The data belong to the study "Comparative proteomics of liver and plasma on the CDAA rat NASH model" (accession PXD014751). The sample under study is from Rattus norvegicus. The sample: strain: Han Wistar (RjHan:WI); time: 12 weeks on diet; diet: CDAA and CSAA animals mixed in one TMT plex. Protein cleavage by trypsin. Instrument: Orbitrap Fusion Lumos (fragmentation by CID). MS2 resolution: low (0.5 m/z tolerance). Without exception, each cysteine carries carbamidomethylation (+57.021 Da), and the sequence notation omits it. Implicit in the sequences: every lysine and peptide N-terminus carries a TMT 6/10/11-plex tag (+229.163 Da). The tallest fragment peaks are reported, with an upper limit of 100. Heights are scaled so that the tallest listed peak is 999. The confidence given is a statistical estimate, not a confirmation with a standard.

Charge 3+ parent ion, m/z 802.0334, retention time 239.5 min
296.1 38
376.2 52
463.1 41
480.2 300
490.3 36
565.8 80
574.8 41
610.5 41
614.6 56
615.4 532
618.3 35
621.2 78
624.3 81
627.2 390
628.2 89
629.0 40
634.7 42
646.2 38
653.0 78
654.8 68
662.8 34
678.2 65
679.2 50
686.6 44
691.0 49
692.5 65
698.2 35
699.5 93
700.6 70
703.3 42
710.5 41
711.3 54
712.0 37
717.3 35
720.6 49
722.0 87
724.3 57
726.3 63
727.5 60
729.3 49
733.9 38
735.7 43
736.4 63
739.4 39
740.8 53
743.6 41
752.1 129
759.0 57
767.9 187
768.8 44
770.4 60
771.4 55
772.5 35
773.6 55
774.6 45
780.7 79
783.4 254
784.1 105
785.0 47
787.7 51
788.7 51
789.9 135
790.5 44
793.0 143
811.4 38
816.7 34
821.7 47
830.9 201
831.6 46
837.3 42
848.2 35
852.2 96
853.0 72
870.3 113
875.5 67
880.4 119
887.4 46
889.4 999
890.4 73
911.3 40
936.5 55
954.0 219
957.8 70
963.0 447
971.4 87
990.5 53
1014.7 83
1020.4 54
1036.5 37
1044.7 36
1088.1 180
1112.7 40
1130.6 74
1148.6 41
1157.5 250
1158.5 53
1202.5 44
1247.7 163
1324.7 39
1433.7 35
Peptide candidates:
#1 DGDWWTGTVGETSGVFPSNY, probability 0.99
Elemental formula: C106[13C]4H151N24[15N]O36; Calculated monoisotopic mass: 2403.0858 Da; Share of listed intensity explained: 47%; Bond coverage: 11 of 19; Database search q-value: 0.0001; Protein match: Intersectin-1 (Itsn1, Q9WVE9); Position in protein: 1027-1046; Species: Rattus norvegicus; Specificity: one end was not made by the enzyme; Stretches of unproven order: D1-W4, W5-T6, G7-T8, G10-E11, P17-S18, N19-Y20
Fragment matches: y2 296.1, y4 480.2, y5 627.2, y6 726.3, y7 783.4, y8 870.3, y9 971.4, y11 1157.5, b4 703.3, b6 990.5, b8 1148.6, b9 1247.7, b9++ 624.3, b11 1433.7, b11++ 717.3, b12++ 767.9, b16++ 963.0, y4-NH3 463.1, b14-H2O++ 830.9, b15-H2O++ 880.4, b16-H2O++ 954.0, b15++ or b5 889.4, y5 isotope 628.2, y11 isotope 1158.5